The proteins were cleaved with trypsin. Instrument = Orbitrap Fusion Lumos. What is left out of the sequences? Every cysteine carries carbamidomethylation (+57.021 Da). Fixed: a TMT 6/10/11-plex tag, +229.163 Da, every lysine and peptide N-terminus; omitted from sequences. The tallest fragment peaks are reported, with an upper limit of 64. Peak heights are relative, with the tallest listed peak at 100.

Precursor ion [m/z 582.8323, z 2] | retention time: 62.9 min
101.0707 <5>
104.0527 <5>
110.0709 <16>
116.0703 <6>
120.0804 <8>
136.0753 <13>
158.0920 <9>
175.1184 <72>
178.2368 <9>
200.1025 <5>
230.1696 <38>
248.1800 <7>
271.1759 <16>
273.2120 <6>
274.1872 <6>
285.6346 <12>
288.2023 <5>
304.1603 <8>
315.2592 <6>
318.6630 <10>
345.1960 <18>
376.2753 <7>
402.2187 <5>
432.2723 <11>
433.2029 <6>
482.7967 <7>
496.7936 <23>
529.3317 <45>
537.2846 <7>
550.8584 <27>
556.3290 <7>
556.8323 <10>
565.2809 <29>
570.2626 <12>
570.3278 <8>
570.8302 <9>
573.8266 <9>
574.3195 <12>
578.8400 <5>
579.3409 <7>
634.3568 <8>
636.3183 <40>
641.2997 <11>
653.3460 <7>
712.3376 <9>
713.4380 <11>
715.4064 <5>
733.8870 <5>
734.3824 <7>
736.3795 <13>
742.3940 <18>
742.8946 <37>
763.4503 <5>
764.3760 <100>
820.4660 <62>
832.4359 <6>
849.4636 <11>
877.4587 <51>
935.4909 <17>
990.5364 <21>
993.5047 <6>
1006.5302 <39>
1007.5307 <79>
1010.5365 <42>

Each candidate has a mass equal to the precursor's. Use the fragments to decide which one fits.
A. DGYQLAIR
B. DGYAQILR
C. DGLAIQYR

B, that is, DGYAQILR.

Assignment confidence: 99%
Peak labels:
ion	m/z
b5	764.3760
y1	175.1184
y7	820.4660
b6	877.4587
b4	636.3183
cleaved tag	230.1696
b3	565.2809
b7	990.5364
b1	345.1960
y2-NH3	271.1759
Y immonium	136.0753
a5	736.3795
p-NH3++	574.3195
a6	849.4636
p-H2O++	573.8266
y1-NH3	158.0920
a3	537.2846
Q immonium	101.0707
int AQ	200.1025
b2	402.2187
y6	763.4503
y2	288.2023